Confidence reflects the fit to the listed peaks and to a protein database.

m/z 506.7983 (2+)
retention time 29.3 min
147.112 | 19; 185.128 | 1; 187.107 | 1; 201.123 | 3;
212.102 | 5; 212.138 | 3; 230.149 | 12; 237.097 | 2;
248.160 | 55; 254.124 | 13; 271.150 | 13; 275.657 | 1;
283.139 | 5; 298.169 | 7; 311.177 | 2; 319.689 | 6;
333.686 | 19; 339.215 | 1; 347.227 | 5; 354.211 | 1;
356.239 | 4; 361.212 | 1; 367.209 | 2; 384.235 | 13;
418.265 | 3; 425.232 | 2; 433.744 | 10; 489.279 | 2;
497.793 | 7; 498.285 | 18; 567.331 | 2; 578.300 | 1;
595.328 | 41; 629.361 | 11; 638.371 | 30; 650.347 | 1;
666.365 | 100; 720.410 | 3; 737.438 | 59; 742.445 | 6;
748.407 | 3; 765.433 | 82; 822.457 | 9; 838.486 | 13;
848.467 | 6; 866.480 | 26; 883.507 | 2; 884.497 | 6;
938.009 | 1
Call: NRIPNAVTK
Conf.: firm, 99%
Elemental formula: C43H77N15O13
Calculated mass: 1011.5825 Da
Precursor error: -0.5 ppm
Matched intensity: 93%
Cleavages seen: 6 of 8
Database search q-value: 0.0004
Observed mass: 1011.582 Da
Residues the ladder does not order: N1-R2, P4-N5
Matched peaks: y_1 = 147.112 | y_2 = 248.160 | y_3 = 347.227 | y_4 = 418.265 | y_6 = 629.361 | y_7 = 742.445 | b_2 = 271.150 | b_3 = 384.235 | b_5 = 595.328 | b_5^2 = 298.169 | b_6 = 666.365 | b_6^2 = 333.686 | b_7 = 765.433 | b_8 = 866.480 | b_8^2 = 433.744 | y_2-18 = 230.149 | y_4-17^2 = 201.123 | b_2-17 = 254.124 | b_3-17 = 367.209 | b_5-17 = 578.300 | b_7-17 = 748.407 | b_8-18 = 848.467 | b_8-17^2 = 425.232 | a_3 = 356.239 | a_5 = 567.331 | a_6 = 638.371 | a_7 = 737.438 | a_8 = 838.486 | prec-18^2 = 497.793 | prec-17^2 = 498.285 | internal PN = 212.102 | internal PNA = 283.139

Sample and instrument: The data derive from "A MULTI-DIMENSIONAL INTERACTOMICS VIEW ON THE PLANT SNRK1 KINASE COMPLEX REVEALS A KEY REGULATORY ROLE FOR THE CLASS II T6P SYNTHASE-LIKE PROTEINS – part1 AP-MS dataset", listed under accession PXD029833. The sample was taken from Arabidopsis thaliana. Enzyme used for proteolysis: trypsin.